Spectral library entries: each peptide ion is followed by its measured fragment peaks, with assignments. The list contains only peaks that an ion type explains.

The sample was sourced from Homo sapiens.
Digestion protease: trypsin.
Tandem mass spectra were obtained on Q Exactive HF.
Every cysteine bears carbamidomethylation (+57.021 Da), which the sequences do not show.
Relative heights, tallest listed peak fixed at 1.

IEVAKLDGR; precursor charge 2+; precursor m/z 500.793
175.119 0.559 = y1
215.140 0.681 = a2
232.141 0.884 = y2
243.133 1.000 = b2
342.205 0.125 = b3
347.171 0.156 = y3
379.733 0.152 = y7^2+
460.251 0.250 = y4
588.351 0.166 = y5
659.383 0.505 = y6
758.454 0.294 = y7
Match probability: 99%

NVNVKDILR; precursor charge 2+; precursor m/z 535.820
175.119 0.161 = y1
186.124 1.000 = a2
197.093 0.037 = b2-NH3
214.119 0.403 = b2
328.162 0.066 = b3
401.289 0.254 = y3
420.753 0.063 = y7-NH3^2+
429.264 0.223 = y7^2+
478.795 0.036 = y8^2+
527.303 0.045 = p-NH3^2+
644.410 0.456 = y5
743.484 0.246 = y6
840.489 0.163 = y7-NH3
857.522 0.610 = y7
Match probability: 99%